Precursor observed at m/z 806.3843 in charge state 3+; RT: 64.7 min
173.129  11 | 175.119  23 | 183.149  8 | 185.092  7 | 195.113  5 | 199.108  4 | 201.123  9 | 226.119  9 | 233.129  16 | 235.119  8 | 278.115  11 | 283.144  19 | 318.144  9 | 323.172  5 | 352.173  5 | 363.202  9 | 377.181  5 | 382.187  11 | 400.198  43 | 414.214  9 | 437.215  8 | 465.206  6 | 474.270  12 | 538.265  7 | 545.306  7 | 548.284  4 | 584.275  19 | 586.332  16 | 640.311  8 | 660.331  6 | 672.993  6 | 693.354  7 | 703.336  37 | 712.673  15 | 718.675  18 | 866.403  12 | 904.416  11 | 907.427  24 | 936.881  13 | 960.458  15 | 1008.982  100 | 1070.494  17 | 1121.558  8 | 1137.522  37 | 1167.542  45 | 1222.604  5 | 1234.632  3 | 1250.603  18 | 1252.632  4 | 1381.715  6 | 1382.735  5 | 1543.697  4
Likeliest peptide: IYHPEPEVGDIPYGFPQDSTR
Reliability: 0.99
Other candidates: nothing close
Modifications: none
Monoisotopic mass: 2416.1335 Da
From protein: Zinc finger and SCAN domain containing 4, pseudogene 3 (Zscan4-ps3, A0A1B0GRH6)
Organism: Mus musculus
Measured neutral mass: 2416.131 Da
Order not fixed by the main ion series: I1-H3, P4-E5, P6-E7, V8-D10, G14-F15, P16-D18, S19-T20
Peaks accounted for: 175.12 y(1)+, 363.20 y(3)+, 703.34 y(6)+, 352.17 y(6)++, 907.43 y(8)+, 1070.49 y(9)+, 1167.54 y(10)+, 584.28 y(10)++, 414.21 b(3)+, 640.31 b(5)+, 866.40 b(7)+, 1137.52 b(10)+, 1250.60 b(11)+, 1222.60 a(11)+, 318.14 internal PYG

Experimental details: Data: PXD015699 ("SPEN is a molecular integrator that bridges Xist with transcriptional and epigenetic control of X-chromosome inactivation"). Species: Mus musculus. Experimental condition: material: nuclear extract; extract: GFP-trap immunoprecipitate. The sample was digested using trypsin. Precursors were fragmented using HCD; instrument: Q Exactive HF-X.